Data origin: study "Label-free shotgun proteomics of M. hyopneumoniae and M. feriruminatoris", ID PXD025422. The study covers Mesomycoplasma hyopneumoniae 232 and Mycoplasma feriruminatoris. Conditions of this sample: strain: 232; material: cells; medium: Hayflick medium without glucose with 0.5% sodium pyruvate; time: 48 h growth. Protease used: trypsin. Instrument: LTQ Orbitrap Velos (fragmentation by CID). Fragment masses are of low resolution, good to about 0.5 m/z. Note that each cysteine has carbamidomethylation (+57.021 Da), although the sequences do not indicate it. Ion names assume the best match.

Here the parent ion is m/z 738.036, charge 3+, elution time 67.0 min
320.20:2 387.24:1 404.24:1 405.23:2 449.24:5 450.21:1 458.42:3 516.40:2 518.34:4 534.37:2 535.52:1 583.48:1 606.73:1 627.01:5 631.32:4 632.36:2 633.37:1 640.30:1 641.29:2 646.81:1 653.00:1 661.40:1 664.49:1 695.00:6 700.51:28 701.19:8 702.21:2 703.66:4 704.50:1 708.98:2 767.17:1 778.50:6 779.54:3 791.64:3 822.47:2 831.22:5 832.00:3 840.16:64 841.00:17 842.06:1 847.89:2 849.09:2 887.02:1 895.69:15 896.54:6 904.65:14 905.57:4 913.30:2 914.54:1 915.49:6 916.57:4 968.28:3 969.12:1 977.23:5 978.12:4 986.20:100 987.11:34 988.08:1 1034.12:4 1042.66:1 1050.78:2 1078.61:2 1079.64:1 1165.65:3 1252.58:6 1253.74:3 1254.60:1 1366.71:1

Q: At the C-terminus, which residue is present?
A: That is lysine (K).

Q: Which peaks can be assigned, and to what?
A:
986.20 → y16^2+
840.16 → y14^2+
700.51 → y17^3+
904.65 → y15^2+
915.49 → y7
1252.58 → y10
778.50 → y6
627.01 → y10^2+
916.57 → y7 iso1
518.34 → y4
1253.74 → y10 iso1
779.54 → y6 iso1
458.42 → y7^2+
1165.65 → y9
534.37 → b4
847.89 → b14^2+
405.23 → b3

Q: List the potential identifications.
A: IKYEPDTISSYHFLNQEK (confidence 99%)

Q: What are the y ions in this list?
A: y4, y6, y7, y9, y10, y14, y15, y16 and y17.

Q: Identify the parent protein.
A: Phenylalanine--tRNA ligase beta subunit (pheT, Q601U6, Mesomycoplasma hyopneumoniae), residues 282 to 299.

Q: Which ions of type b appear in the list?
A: b3, b4 and b14.

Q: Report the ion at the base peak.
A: The peak at m/z 986.20 is the ion y16^2+, which here means the last 16 residues (YEPDTISSYHFLNQEK), charge 2+.